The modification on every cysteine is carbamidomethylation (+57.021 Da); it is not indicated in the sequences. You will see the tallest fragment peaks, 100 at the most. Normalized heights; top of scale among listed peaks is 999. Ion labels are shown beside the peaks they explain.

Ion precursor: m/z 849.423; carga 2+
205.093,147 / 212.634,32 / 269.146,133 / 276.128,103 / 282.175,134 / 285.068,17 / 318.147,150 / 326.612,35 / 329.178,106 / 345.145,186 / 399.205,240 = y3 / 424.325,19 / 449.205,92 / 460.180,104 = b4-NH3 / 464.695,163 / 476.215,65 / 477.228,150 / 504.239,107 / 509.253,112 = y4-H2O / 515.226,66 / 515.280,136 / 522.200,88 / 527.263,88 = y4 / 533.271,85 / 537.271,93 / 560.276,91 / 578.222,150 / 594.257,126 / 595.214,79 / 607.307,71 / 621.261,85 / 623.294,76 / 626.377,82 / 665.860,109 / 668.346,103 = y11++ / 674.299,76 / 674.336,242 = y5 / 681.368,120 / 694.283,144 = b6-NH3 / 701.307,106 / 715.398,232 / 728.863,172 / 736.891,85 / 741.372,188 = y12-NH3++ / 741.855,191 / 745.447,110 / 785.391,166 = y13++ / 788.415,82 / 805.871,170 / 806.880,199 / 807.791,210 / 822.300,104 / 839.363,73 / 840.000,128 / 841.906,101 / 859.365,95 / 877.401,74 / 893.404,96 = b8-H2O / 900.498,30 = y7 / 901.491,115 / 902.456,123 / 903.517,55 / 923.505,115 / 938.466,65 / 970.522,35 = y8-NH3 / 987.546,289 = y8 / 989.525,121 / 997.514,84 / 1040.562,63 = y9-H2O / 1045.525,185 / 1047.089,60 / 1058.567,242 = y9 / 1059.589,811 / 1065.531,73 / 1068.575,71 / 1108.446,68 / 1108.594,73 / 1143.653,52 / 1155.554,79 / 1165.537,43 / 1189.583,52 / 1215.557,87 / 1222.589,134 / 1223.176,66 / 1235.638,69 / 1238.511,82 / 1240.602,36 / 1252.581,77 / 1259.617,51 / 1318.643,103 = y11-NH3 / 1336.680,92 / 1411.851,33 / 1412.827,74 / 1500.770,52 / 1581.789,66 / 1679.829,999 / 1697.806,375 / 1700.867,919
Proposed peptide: QAYNYASLLFQHSR
Probability correct: 99%
Modified residues: none
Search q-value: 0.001
Source protein: Tetratricopeptide repeat domain 39D (Ttc39d, Q0VF76)
Protein's organism: Mus musculus
Precursor neutral mass: 1696.831 Da
Residues the ladder does not order: A2-Y3, N4-Y5, H12-R14

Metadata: The sample under study is from Mus musculus. Recorded for this sample: material: sperm from caudal epididymis; time: 8 weeks old; multiplexed genotypes: Tmem232 knockout and wild type. The sample was digested using trypsin. Instrument used: timsTOF Pro. Multiply charged fragments may be listed at their singly charged m/z, since the data were charge-deconvoluted.